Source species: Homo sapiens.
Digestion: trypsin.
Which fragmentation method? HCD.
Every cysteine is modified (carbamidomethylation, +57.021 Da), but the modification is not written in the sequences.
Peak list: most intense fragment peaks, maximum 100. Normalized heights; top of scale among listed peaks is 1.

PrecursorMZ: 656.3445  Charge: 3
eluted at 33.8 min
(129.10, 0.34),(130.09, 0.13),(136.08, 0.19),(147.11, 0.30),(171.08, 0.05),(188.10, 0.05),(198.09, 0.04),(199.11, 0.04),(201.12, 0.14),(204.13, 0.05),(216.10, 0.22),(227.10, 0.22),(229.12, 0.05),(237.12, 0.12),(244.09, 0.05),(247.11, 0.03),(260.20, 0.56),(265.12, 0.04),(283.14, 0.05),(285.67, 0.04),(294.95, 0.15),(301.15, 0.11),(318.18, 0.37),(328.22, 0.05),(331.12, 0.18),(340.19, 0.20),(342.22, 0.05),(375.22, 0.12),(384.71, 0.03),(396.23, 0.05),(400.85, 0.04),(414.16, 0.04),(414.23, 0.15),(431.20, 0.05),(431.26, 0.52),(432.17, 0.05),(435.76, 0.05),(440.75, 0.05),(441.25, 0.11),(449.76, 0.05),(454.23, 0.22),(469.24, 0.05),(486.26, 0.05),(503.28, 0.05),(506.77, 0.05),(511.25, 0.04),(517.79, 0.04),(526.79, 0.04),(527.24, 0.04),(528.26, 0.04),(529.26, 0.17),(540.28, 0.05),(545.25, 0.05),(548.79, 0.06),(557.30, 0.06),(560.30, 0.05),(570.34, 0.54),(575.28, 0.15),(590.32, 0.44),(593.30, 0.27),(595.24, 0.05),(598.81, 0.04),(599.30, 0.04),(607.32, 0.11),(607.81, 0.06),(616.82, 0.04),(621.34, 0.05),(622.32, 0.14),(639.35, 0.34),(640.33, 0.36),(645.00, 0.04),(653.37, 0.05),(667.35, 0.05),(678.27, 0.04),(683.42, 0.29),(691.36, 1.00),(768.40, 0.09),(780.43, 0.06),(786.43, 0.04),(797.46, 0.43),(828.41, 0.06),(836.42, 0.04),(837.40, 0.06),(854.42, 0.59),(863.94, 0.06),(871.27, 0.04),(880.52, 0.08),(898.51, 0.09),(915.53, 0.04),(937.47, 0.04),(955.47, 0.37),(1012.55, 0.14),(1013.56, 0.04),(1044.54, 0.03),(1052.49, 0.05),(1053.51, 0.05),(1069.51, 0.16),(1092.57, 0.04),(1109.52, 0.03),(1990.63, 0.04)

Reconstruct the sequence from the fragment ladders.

Precursor m/z 656.3445, charge 3+, neutral mass 1966.012 Da.

With water plus a proton (19.018) as the starting point, the y ladder from the C-terminus reads:
y1 147.11: +128.09 = K
y2 260.20: +113.09 = L/I
y3 375.22: +115.02 = D
y4 503.28: +128.06 = Q
y5 590.32: +87.04 = S
y6 691.36: +101.04 = T
y7 854.42: +163.06 = Y
y8 955.47: +101.05 = T
y9 1069.51: +114.04 = N
Step from the final y ion to the whole peptide (MH+): 897.51 = an unassigned stretch

The b ions, taken from the N-terminus, build up from a proton (1.007):
b ion 342.22: +341.21 = an unassigned stretch
b ion 570.34: +228.12 = a gap (could be D + L/I, or E + V, in either order)
b ion 683.42: +113.08 = L/I
b ion 797.46: +114.04 = N
b ion 898.51: +101.05 = T
b ion 1012.55: +114.04 = N

Together the steps give [gap 341.21][gap 228.12]LNTNTYTSQDLK, with each open stretch written as its mass. Read L as L or I.

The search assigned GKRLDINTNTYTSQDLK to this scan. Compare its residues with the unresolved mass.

Gap 341.21 -> GKR (341.218)
Gap 228.12 -> LD (228.111)
Whole peptide: calculated 1966.012 Da, measured 1966.012.

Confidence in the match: near certain, 99%
Matched peaks: y1 +K (147.11), y2 +L (260.20), y3 +D (375.22), y4 +Q (503.28), y5 +S (590.32), y6 +T (691.36), y7 +Y (854.42), y8 +T (955.47), y9 +N (1069.51), b3 +GKR (342.22), b5 +LD (570.34), b5(2+) (285.67), b6 +I (683.42), b7 +N (797.46), b8 +T (898.51), b8(2+) (449.76), b9 +N (1012.55), b10(2+) +T (557.30), y1-H2O (129.10), y1-NH3 (130.09), y4-NH3 (486.26), y7-H2O (836.42), y7-NH3 (837.40), y8-H2O (937.47), y8-H2O(2+) (469.24), y9-NH3 (1052.49), b7-NH3 (780.43), b8-H2O(2+) (440.75), b8-NH3(2+) (441.25), b10-NH3(2+) (548.79), internal NT-CO (188.10), internal NT-H2O (198.09), internal LD-CO (201.12), internal NT (216.10), internal LD (229.12), internal TY-CO (237.12), internal QD (244.09), internal TY-H2O (247.11), internal TY (265.12), internal SQD (331.12), internal TSQD (432.17), imm Y (136.08)